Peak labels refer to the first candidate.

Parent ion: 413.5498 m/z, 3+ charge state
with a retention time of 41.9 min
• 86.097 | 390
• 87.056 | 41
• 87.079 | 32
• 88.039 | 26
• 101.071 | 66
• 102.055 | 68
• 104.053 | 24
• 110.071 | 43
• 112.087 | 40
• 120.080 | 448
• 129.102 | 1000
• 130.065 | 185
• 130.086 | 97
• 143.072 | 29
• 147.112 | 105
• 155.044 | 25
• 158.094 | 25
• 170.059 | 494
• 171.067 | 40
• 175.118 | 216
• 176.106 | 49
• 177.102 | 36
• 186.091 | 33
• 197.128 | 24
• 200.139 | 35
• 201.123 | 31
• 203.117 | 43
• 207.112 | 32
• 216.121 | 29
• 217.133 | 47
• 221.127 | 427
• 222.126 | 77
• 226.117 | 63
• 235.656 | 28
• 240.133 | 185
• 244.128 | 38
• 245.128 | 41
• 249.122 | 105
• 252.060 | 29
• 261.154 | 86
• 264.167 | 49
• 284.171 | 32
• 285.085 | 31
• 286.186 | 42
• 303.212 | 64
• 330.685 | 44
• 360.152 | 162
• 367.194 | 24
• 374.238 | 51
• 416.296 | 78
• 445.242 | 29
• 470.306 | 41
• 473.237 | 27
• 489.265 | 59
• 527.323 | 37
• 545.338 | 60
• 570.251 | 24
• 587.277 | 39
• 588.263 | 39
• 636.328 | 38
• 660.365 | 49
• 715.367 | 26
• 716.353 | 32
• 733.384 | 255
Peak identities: {"129.102": "y(1)-H2O", "120.080": "immonium F", "221.127": "a(2)", "86.097": "immonium L/I", "733.384": "y(6)", "360.152": "b(3)-H2O", "147.112": "y(1)", "249.122": "b(2)", "130.086": "y(1)-NH3", "261.154": "y(2)", "102.055": "immonium E", "489.265": "y(4)", "374.238": "y(3)", "87.056": "immonium N", "587.277": "int(PFDLN)", "244.128": "y(2)-NH3", "636.328": "y(5)", "716.353": "y(6)-NH3", "473.237": "int(PFDL)", "88.039": "immonium D", "715.367": "y(6)-H2O", "367.194": "y(6)++"}
Assignment: TFEKPFDLNK
Assignment confidence: 0.99
Modifications: none
Formula: C58H87N13O17
Cleavages seen: 7 of 9
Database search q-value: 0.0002
Protein: Response regulator, CheY like (NITMOv2_2436, A0A0K2GDA1)
Location: 100-109
Organism: Nitrospira moscoviensis
Precursor neutral mass: 1237.628 Da
Order taken from the database: T1-F2, E3-K4

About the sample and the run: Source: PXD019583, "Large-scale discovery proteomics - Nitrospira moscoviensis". Organism of origin: Nitrospira moscoviensis. Recorded for this sample: run type: fraction series; strain: M-1; genome: NZ_CP011801.1; material: cells; medium: NOB mineral salts medium with nitrite; setting: membrane bioreactor, steady state; extract: soluble protein fraction, high pH reversed-phase fractionated; fraction: high pH fraction 5. The proteins were cleaved with trypsin. The spectra were recorded on Q Exactive.